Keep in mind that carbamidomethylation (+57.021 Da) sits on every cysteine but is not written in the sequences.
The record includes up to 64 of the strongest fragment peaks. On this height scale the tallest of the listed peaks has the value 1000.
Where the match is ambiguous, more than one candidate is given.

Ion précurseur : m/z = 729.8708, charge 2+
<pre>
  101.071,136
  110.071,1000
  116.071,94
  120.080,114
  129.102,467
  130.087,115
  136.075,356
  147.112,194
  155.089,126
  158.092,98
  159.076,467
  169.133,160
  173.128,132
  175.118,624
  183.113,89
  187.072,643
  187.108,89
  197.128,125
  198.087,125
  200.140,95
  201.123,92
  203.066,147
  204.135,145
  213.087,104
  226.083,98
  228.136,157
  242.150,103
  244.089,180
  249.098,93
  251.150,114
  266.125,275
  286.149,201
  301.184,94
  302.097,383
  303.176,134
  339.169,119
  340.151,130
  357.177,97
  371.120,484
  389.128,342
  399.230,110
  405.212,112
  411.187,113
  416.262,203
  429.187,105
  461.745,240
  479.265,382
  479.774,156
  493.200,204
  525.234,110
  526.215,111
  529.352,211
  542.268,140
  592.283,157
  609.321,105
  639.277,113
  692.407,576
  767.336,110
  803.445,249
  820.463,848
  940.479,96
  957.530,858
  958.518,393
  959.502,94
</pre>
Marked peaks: 175.118 is y1, 303.176 is y2, 416.262 is y3, 529.352 is y4, 692.407 is y5, 820.463 is y6, 957.530 is y7, 479.265 is y7^2, 187.072 is b2, 302.097 is b3, 389.128 is b4, 639.277 is b6, 767.336 is b7, 158.092 is y1-NH3, 286.149 is y2-NH3, 399.230 is y3-NH3, 803.445 is y6-NH3, 371.120 is b4-H2O, 159.076 is a2, 173.128 is internal SI-CO, 183.113 is internal SI-H2O, 201.123 is internal SI, 203.066 is internal DS, 242.150 is internal LQ, 251.150 is internal IH, 266.125 is internal HQ, 405.212 is internal QYL, 429.187 is internal HQY, 542.268 is internal IHQY, 101.071 is imm. Q, 110.071 is imm. H, 136.075 is imm. Y
Potential peptides:
  DADSIHQYLLQR (0.99)
Mods: none; Chemical formula: C63H99N19O21; Error: +0.5 ppm; Intensity explained: 68%; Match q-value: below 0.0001; Source protein: Puromycin-sensitive aminopeptidase (Npepps, Q11011); Observed mass: 1457.727 Da

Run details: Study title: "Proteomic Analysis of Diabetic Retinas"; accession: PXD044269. The sample was taken from Mus musculus. The protease used was trypsin. MS2 spectra: HCD, acquired on LTQ Orbitrap Velos.